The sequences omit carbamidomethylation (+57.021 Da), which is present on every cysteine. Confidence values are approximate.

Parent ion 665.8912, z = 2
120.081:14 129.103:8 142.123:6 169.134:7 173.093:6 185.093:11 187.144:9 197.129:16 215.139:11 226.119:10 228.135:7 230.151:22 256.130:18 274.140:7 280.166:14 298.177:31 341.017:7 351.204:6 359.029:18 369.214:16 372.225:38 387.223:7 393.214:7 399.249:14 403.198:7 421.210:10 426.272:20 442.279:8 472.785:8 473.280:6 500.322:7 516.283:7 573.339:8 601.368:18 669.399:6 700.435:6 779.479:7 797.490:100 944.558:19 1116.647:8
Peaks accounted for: F immonium at 120.081 | y1-H2O at 129.103 | int. TA at 173.093 | a2 at 187.144 | b2-H2O at 197.129 | b2 at 215.139 | int. PQ at 226.119 | int. TK at 230.151 | int. TTA-H2O at 256.130 | int. TTA at 274.140 | b3-H2O at 298.177 | b4-H2O at 369.214 | y3 at 372.225 | b4 at 387.223 | y7^2 at 399.249 | int. TTAF at 421.210 | int. PVTK at 426.272 | y8^2 at 472.785 | y4 at 500.322 | b5-H2O at 516.283 | y5 at 601.368 | y6 at 700.435 | y7-H2O at 779.479 | y7 at 797.490 | y8 at 944.558 | y10 at 1116.647
Leading candidate: ITTAFPVTKPQK
Probability correct: 99%
Also possible: none
Elemental formula: C62H103N15O17; Theoretical neutral mass: 1329.7656 Da; Residues the ladder does not order: I1-T2, T3-A4, P10-K12

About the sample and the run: The sample comes from Homo sapiens. Fragmentation technique: HCD.